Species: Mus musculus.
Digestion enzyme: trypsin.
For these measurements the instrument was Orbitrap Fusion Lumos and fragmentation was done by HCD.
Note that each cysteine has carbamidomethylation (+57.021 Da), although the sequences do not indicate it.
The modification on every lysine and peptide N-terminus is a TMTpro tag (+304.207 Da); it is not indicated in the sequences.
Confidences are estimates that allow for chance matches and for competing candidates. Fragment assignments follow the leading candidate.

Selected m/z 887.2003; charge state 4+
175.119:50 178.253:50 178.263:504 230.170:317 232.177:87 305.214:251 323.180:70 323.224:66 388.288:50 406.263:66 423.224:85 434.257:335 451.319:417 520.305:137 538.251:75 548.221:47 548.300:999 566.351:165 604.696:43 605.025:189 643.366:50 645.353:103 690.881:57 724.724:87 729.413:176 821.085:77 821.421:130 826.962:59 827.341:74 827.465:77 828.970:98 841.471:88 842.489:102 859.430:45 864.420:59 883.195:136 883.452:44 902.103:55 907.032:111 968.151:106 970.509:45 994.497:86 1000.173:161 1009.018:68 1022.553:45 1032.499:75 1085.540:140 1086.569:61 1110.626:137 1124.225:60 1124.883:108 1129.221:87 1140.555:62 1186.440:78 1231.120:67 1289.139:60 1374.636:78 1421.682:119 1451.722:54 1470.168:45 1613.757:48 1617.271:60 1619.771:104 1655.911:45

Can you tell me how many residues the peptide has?
Residues: 23.

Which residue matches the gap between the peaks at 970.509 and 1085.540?
The residue matching the gap of 115.031 is aspartate (D), residue mass 115.027.

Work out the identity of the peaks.
y1 +K (451.319), y2 +D (566.351), y3 +Y (729.413), y4 +L (842.489), y7 +PGN (1110.626), y9^2+ +RN (690.881), y10^2+ +K (907.032), y10^3+ (605.025), y11^3+ +D (643.366), y13^2+ +ED (1086.569), y13^3+ (724.724), y16^2+ +SSD (1231.120), y16^3+ (821.085), y17^3+ +D (859.430), y21^3+ (1000.173), b1 +E (434.257), b2 +N (548.300), b3 +P (645.353), b5 +PV (841.471), b6 +E (970.509), b7 +D (1085.540), b10 +SSD (1374.636), b19^3+ (902.103), b22^3+ +LYD (1032.499), a1 (406.263), a2 (520.305), internal PPVE (423.224), internal PPVED (538.251), cleaved tag (305.214), y16^3+ isotope (821.421)

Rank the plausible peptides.
1. ENPPVEDSSDEDDKRNPGNLYDK	high